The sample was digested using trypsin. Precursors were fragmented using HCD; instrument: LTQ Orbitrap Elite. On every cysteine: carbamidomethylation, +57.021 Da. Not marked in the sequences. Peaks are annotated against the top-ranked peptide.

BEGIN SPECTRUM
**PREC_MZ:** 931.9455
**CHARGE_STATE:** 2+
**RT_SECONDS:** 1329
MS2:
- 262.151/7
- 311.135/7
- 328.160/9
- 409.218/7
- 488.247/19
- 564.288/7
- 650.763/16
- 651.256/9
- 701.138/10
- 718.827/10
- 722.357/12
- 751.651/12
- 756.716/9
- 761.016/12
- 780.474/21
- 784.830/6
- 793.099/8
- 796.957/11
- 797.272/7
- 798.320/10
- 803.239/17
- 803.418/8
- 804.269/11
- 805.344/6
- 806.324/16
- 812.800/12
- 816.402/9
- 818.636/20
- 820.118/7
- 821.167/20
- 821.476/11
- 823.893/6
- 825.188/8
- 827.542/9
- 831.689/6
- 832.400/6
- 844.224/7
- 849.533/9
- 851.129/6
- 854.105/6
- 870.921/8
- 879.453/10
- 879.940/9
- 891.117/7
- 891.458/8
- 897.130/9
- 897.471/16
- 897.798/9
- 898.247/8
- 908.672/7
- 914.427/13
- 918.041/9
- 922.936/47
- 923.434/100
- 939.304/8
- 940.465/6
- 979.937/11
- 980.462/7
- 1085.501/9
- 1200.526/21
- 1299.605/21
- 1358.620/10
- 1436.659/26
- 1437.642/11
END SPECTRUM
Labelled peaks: 262.151: y2 +SR | 488.247: y4 +PE | 722.357: y6 +PH | 1085.501: y9 +EFS | 1200.526: y10 +D | 1299.605: y11 +V | 1436.659: y12 +H | 718.827: y12(2+) | 832.400: y14(2+) +QV | 328.160: b3 +QAQ | 564.288: b5 +VH | 311.135: b3-NH3 | 409.218: b4-H2O | 1358.620: b12-NH3 | 922.936: prec-H2O(2+) | 923.434: prec-NH3(2+)
Possible identities:
- QAQVHVDEFSPHPESR - confident
Molecular formula: C80H119N25O27
Monoisotopic mass: 1861.8707 Da
Error: +3.1 ppm
Bonds covered: 9 of 15
Stretches of unproven order: Q1-A2, E8-S10, P11-H12, P13-E14, S15-R16